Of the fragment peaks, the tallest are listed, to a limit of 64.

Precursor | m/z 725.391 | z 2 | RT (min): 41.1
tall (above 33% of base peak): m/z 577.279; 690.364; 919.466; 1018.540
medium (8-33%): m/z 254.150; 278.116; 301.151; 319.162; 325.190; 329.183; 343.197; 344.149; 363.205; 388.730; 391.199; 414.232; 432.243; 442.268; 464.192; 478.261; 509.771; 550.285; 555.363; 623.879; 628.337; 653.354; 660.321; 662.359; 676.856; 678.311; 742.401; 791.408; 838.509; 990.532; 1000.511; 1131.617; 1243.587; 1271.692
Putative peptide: IGGYWLTQVIGTAA
Chance of being right: 99%
Monoisotopic mass: 1448.7664 Da | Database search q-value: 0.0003 | Protein: O-methyltransferase family protein (MXAN_2296, Q1DA06) | Position in protein: 19-32 | Species: Myxococcus xanthus | Neutral mass: 1448.767 Da | Stretches of unproven order: I1-Y4, G11-A14
Explained peaks: 278.116 is GGY internal, 301.151 is y4-H2O, 319.162 is y4, 325.190 is LTQ-H2O internal, 329.183 is TQV internal, 343.197 is LTQ internal, 363.205 is a4, 391.199 is b4, 414.232 is y5-H2O, 432.243 is y5, 442.268 is LTQV internal, 464.192 is GGYW internal, 577.279 is b5, 690.364 is b6, 791.408 is b7, 919.466 is b8, 1018.540 is b9, 1131.617 is b10, 1271.692 is b12-H2O

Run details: The sample was obtained from Myxococcus xanthus DK 1622. Protease: trypsin. Measured on Orbitrap Exploris 480 (HCD).